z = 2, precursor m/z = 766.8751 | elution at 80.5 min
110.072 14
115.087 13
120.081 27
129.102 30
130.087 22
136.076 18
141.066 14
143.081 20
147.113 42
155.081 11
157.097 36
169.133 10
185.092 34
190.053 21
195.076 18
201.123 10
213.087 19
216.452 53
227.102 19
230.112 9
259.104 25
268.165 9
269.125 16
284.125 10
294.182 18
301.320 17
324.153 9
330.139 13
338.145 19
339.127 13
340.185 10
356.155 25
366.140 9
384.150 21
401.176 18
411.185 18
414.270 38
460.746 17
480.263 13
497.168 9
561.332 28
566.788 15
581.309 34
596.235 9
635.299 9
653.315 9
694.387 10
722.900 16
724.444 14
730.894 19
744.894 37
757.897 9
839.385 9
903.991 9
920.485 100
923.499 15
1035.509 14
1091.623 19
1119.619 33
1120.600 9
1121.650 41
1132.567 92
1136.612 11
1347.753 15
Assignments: [(115.09, "a2"), (120.08, "imm F"), (129.10, "y1-H2O"), (130.09, "y1-NH3"), (143.08, "b2"), (147.11, "y1"), (230.11, "b3"), (259.10, "int(SGN)"), (269.13, "b4-H2O"), (294.18, "y2"), (330.14, "int(ASGN)"), (340.19, "int(PEI)"), (356.16, "int(SGNP)"), (384.15, "b5-NH3"), (401.18, "b5"), (460.75, "y7²⁺"), (480.26, "y3"), (566.79, "y9²⁺"), (581.31, "y4"), (596.24, "b7-NH3"), (653.32, "int(PDPEIT)"), (694.39, "y5"), (920.49, "y7"), (1035.51, "y8"), (1132.57, "y9")]
Suggested sequence: AASGNPDPEITWFK
ID confidence: very high, 99%
Modified residues: none | Elemental formula: C70H101N17O22 | Monoisotopic mass: 1531.7307 Da | Precursor mass error: +3.2 ppm | Backbone bonds with an ion: 10 of 13 | Measured neutral mass: 1531.736 Da

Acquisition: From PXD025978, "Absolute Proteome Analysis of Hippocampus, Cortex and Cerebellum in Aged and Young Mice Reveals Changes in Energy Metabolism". The analysed material came from Mus musculus. Recorded for this sample: strain: C57BL/10J; extract: SDS lysate, MED FASP LysC and trypsin digest. Enzymatic digestion was performed using trypsin. MS instrument: Q Exactive HF | fragmentation: HCD.